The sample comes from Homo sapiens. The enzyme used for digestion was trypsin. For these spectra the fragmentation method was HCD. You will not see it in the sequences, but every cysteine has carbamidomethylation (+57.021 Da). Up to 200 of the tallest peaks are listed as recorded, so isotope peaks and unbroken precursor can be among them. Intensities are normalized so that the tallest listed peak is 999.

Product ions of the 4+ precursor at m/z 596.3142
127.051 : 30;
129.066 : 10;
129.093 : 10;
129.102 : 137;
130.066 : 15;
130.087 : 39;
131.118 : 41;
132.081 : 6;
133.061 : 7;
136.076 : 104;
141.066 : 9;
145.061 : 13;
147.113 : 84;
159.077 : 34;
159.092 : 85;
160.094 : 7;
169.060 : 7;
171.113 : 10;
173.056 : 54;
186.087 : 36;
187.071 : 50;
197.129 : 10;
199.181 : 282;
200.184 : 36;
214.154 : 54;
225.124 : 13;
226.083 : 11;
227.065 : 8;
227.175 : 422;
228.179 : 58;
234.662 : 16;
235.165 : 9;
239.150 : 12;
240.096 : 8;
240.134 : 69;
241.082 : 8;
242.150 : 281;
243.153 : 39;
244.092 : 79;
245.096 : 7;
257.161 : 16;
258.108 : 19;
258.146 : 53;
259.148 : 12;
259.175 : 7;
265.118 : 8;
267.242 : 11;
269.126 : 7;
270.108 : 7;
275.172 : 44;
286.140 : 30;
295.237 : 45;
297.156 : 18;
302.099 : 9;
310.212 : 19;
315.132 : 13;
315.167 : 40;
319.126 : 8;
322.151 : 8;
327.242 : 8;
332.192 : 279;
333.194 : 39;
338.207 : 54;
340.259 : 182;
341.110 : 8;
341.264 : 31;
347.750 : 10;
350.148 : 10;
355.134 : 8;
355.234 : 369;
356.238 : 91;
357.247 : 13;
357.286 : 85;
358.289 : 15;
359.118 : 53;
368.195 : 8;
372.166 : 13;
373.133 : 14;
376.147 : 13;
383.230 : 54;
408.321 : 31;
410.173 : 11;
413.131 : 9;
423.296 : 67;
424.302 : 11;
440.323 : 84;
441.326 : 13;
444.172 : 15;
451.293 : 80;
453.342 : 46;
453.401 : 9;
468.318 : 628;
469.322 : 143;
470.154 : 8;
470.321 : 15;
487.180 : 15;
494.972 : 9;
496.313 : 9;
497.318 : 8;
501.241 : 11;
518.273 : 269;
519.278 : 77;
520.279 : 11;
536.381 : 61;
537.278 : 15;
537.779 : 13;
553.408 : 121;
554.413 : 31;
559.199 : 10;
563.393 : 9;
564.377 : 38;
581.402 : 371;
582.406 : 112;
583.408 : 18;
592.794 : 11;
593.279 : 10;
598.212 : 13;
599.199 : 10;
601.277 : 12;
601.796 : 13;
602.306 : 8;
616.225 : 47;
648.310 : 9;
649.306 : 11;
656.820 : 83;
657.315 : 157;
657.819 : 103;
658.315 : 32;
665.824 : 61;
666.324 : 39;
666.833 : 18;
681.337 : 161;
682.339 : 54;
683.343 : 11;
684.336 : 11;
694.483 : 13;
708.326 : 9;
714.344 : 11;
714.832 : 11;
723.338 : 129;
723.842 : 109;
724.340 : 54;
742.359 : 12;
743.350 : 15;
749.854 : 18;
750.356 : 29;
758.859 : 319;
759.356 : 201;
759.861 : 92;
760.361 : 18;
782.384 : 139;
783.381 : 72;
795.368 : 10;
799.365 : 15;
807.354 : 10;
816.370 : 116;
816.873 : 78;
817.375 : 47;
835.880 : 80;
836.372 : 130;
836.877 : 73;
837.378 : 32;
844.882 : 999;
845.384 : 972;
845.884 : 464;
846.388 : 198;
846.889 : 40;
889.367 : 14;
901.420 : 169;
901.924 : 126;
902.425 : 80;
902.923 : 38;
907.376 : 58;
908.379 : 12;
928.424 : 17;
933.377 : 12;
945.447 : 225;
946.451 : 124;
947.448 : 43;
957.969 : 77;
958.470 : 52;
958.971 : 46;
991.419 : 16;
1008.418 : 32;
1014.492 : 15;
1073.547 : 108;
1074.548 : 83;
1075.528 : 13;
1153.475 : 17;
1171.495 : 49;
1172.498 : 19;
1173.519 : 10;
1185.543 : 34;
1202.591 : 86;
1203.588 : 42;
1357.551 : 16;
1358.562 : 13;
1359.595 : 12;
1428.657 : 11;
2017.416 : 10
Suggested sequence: ILLQLLGDADQEKYTYWGQK
How sure: high, 99%
Formula: C110H168N26O33
Calculated mass: 2381.2267 Da
Precursor error: +0.4 ppm
Share of listed intensity explained: 88%
Protein: Testis-expressed protein 13A (TEX13A, Q9BXU3)
Species: Homo sapiens
Fragment assignments:
129.102 → y1-H2O
130.087 → y1-NH3
136.076 → imm Y
145.061 → int. GD-CO
147.113 → y1
159.077 → int. DA-CO
159.092 → imm W
160.094 → imm W isotope
171.113 → int. LG
173.056 → int. GD
186.087 → int. GQ
187.071 → int. DA
199.181 → a2
200.184 → a2 isotope
214.154 → int. LQ-CO
227.175 → b2
228.179 → b2 isotope
240.096 → int. QE-H2O
242.150 → int. LQ
243.153 → int. LQ isotope
244.092 → int. DQ
245.096 → int. DQ isotope
257.161 → y2-H2O
258.108 → int. QE
258.146 → y2-NH3
259.148 → y2-NH3 isotope
265.118 → int. YT
275.172 → y2
286.140 → int. LGD
302.099 → int. DAD
315.132 → int. ADQ
315.167 → y3-NH3
332.192 → y3
333.194 → y3 isotope
340.259 → b3
341.264 → b3 isotope
350.148 → int. YW
355.234 → int. LLQ
356.238 → int. LLQ isotope
359.118 → int. GDAD
372.166 → int. WGQ
373.133 → int. DQE
440.323 → a4
441.326 → a4 isotope
444.172 → int. ADQE
451.293 → b4-NH3
468.318 → b4
469.322 → b4 isotope
470.321 → b4 2nd isotope
501.241 → y4-NH3
518.273 → y4
519.278 → y4 isotope
520.279 → y4 2nd isotope
537.278 → y8++
537.779 → y8++ isotope
553.408 → a5
554.413 → a5 isotope
563.393 → b5-H2O
564.377 → b5-NH3
581.402 → b5
582.406 → b5 isotope
583.408 → b5 2nd isotope
592.794 → y9-H2O++
593.279 → y9-NH3++
601.796 → y9++
656.820 → y10-H2O++
657.315 → y10-NH3++
657.819 → y10-NH3++ isotope
658.315 → y10-NH3++ 2nd isotope
665.824 → y10++
666.324 → y10++ isotope
681.337 → y5
682.339 → y5 isotope
683.343 → y5 2nd isotope
694.483 → b6
714.832 → y11-NH3++
723.338 → y11++
723.842 → y11++ isotope
724.340 → y11++ 2nd isotope
749.854 → y12-H2O++
750.356 → y12-H2O++ isotope
758.859 → y12++
759.356 → y12++ isotope
759.861 → y12++ 2nd isotope
760.361 → y12++ 3rd isotope
782.384 → y6
783.381 → y6 isotope
816.370 → y13++
816.873 → y13++ isotope
817.375 → y13++ 2nd isotope
835.880 → y14-H2O++
836.372 → y14-NH3++
836.877 → y14-NH3++ isotope
837.378 → y14-NH3++ 2nd isotope
844.882 → y14++
845.384 → y14++ isotope
845.884 → y14++ 2nd isotope
846.388 → y14++ 3rd isotope
901.420 → y15++
901.924 → y15++ isotope
902.425 → y15++ 2nd isotope
902.923 → y15++ 3rd isotope
928.424 → y7-NH3
945.447 → y7
946.451 → y7 isotope
947.448 → y7 2nd isotope
957.969 → y16++
958.470 → y16++ isotope
958.971 → y16++ 2nd isotope
1073.547 → y8
1074.548 → y8 isotope
1202.591 → y9
1203.588 → y9 isotope
1428.657 → y11-NH3